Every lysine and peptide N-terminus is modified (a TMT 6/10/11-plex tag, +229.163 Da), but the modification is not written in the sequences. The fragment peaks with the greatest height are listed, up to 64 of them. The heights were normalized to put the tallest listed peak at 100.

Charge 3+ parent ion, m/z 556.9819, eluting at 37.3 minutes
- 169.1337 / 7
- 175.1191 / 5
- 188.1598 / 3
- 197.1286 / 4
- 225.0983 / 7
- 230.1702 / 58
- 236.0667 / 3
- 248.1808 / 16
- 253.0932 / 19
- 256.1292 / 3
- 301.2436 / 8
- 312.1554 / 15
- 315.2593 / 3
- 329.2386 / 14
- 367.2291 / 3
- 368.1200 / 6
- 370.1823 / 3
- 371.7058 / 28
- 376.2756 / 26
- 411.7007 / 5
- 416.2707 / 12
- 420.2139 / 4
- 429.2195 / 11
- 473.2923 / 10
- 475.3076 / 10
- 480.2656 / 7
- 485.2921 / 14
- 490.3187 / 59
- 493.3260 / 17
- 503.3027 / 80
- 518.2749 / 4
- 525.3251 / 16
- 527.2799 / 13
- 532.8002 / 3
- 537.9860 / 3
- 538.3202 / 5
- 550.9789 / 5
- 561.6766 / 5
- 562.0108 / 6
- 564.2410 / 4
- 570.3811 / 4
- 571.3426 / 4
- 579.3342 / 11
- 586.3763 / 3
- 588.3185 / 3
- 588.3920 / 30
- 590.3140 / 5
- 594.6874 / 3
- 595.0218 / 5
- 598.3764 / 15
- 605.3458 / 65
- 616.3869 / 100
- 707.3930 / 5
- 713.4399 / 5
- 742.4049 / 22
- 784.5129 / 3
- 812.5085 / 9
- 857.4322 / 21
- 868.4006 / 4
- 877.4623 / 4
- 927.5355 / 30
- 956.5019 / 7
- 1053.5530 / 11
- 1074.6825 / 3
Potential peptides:
  VSSIPVDHDNK	99%
Monoisotopic mass: 1667.9248 Da | Precursor error: -0.6 ppm | Intensity explained: 83% | Cleavages seen: 10 of 10 | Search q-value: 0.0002 | Organism: Drosophila melanogaster | Residues whose order the peaks leave open: none
What each peak is: 169.1337 PV-CO internal; 197.1286 PV internal; 225.0983 DH-CO internal; 230.1702 whole tag; 253.0932 DH internal; 301.2436 a1; 312.1554 PVD internal; 329.2386 b1; 368.1200 DHD internal; 371.7058 y4^2+; 376.2756 y1; 416.2707 b2; 420.2139 y5-H2O^2+; 429.2195 y5^2+; 473.2923 y2-NH3; 475.3076 a3; 485.2921 b3-H2O; 490.3187 y2; 503.3027 b3; 518.2749 y7-H2O^2+; 527.2799 y7^2+; 532.8002 b8^2+; 550.9789 precursor-H2O^3+; 564.2410 PVDHD internal; 588.3185 y3-NH3; 588.3920 a4; 590.3140 b9^2+; 598.3764 b4-H2O; 605.3458 y3; 616.3869 b4; 713.4399 b5; 742.4049 y4; 784.5129 a6; 812.5085 b6; 857.4322 y5; 927.5355 b7; 956.5019 y6; 1053.5530 y7

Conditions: The biological material was derived from Drosophila melanogaster. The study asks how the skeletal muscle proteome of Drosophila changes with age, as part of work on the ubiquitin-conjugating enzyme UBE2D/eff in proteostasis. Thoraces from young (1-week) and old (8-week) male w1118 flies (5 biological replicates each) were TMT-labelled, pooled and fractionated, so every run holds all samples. Conditions of this sample: run type: fraction series; strain: w1118; material: thorax (skeletal muscle), male; mixed conditions: age 1 week and 8 weeks; fraction: 15. Proteolysis: trypsin. Spectra from Orbitrap Fusion, fragmentation method HCD.